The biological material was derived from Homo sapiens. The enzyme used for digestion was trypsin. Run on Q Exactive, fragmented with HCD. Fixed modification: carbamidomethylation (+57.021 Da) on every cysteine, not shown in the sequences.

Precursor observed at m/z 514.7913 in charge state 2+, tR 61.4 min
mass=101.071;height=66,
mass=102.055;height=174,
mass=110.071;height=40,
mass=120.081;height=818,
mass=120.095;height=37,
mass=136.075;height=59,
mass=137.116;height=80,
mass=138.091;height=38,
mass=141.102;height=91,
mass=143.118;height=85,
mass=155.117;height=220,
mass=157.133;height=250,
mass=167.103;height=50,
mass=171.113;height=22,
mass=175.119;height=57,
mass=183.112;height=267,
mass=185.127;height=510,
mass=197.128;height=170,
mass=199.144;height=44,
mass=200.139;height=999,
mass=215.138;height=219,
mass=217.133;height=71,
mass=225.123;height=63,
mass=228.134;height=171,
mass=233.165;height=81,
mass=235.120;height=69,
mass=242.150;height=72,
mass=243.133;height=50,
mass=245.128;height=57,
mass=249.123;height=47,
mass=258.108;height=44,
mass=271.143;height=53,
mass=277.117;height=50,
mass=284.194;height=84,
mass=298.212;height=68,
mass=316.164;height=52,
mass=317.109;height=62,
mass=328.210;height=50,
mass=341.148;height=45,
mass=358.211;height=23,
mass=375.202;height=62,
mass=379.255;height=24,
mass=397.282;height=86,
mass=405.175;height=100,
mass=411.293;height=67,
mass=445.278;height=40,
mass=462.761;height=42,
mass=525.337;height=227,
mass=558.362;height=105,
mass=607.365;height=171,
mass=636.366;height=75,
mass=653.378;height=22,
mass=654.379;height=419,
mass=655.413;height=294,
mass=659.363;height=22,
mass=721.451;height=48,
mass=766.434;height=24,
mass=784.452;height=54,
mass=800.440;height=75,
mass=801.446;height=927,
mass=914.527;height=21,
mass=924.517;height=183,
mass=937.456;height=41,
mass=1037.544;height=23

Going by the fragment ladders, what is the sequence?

In neutral form, the 2+ precursor at m/z 514.7913 has a mass of 1027.568 Da.

The y series goes from the C-terminus, and its starting value is water plus a proton (19.018):
y1 185.127: +166.109 = R(+10.01)
y2 284.194: +99.067 = V
y3 397.282: +113.088 = L/I
y4 525.337: +128.055 = Q
y5 654.379: +129.042 = E
y6 801.446: +147.067 = F
y7 914.527: +113.081 = L/I
Intact peptide (MH+) less the final y ion: 114.05 = N

b ions read from the N-terminal end; the starting point is a proton (1.007):
b2 228.134: +227.127 = maybe A + R, or L/I + N, or Q + V; order not shown
b3 375.202: +147.068 = F

Matched to NLFEQLVR[Label:13C(6)15N(4)], 1027.569 Da calc. Caveat: nothing in these steps tells L from I.

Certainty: confident
Fragment annotation: y1 185.127; y2 284.194; y3 397.282; y4 525.337; y5 654.379; y6 801.446; y7 914.527; b2 228.134; b3 375.202; y5-H2O 636.366; a2 200.139; internal QL 242.150; internal FE-CO 249.123; internal EQ 258.108; internal FE 277.117; internal FEQ 405.175; immonium Q 101.071; immonium E 102.055; immonium F 120.081